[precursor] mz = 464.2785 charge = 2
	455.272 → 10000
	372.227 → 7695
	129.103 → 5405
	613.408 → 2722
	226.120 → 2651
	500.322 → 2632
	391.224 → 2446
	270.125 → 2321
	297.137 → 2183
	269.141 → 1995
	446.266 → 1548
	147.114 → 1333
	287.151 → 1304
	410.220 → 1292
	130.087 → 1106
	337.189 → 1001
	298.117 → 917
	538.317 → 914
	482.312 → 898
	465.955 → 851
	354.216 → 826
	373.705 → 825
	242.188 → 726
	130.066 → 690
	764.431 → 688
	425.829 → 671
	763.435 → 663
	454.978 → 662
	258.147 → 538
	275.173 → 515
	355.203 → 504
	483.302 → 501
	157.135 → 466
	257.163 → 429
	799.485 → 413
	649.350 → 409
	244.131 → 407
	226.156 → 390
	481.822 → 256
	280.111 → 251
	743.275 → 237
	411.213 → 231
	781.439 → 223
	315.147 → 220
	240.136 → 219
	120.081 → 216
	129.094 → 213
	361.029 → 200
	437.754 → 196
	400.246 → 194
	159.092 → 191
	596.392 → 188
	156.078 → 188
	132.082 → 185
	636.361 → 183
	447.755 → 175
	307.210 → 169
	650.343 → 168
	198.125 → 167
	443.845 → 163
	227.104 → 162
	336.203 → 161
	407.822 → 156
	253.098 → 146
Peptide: QWLKPQK
Estimated probability: 99%
Competing matches: none
Elemental formula: C44H70N12O10; Share of listed intensity explained: 75%; Backbone bonds with an ion: 6 of 6; Source protein: DNA cross-link repair 1A protein (DCLRE1A, Q6PJP8); Organism: Homo sapiens; Residues the ladder does not order: none
Fragment matches:
* 129.103 = y1-H2O
* 130.087 = y1-NH3
* 147.114 = y1
* 159.092 = immonium W
* 198.125 = internal PQ-CO
* 226.120 = internal PQ
* 226.156 = internal KP
* 242.188 = internal LK
* 257.163 = y2-H2O
* 258.147 = y2-NH3
* 275.173 = y2
* 287.151 = a2
* 297.137 = b2-H2O
* 298.117 = b2-NH3
* 307.210 = y5(2+)
* 315.147 = b2
* 354.216 = y3-H2O
* 355.203 = y3-NH3
* 372.227 = y3
* 391.224 = b6(2+)
* 400.246 = y6(2+)
* 410.220 = b3-H2O
* 455.272 = parent-H2O(2+)
* 482.312 = y4-H2O
* 500.322 = y4
* 538.317 = b4-H2O
* 613.408 = y5
* 636.361 = b5-NH3
* 763.435 = b6-H2O
* 781.439 = b6
* 799.485 = y6

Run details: The sample under study is from Homo sapiens. Dissociation method: HCD.